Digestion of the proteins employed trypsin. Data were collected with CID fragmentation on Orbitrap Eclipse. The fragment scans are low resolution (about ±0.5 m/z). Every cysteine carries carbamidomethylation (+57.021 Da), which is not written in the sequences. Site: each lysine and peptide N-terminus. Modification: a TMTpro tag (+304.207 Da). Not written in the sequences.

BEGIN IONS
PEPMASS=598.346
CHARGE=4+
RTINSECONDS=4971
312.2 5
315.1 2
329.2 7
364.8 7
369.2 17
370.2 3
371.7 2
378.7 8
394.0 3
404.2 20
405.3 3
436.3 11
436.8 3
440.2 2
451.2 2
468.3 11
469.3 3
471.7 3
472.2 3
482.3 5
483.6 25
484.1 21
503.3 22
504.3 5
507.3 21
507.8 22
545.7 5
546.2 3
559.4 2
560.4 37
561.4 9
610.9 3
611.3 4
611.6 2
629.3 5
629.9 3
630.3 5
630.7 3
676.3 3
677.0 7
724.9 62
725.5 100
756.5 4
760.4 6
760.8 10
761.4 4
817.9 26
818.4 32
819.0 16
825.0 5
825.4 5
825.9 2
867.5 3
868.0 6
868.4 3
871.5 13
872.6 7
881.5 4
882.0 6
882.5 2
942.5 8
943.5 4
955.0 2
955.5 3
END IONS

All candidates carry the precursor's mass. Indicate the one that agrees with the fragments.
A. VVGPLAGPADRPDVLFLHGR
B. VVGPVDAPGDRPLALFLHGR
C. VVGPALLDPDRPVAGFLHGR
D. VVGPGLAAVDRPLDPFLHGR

Option B. Per candidate, the matched b and y ions number 14 for A, 26 for B, 14 for C and 13 for D.

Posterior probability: 99%
Fragment ions:
  369.2 y3
  370.2 y3 13C
  378.7 b5++
  404.2 b1
  405.3 b1 13C
  436.3 b6++
  482.3 y4
  483.6 y13+++
  503.3 b2
  504.3 b2 13C
  507.3 y14+++
  560.4 b3
  561.4 b3 13C
  629.3 y5
  724.9 y13++
  756.5 b5
  760.8 y14++
  818.4 y15++
  825.0 b14++
  867.5 y16++
  871.5 b6
  872.6 b6 13C
  881.5 b15++
  942.5 b7
  943.5 b7 13C
  955.0 b16++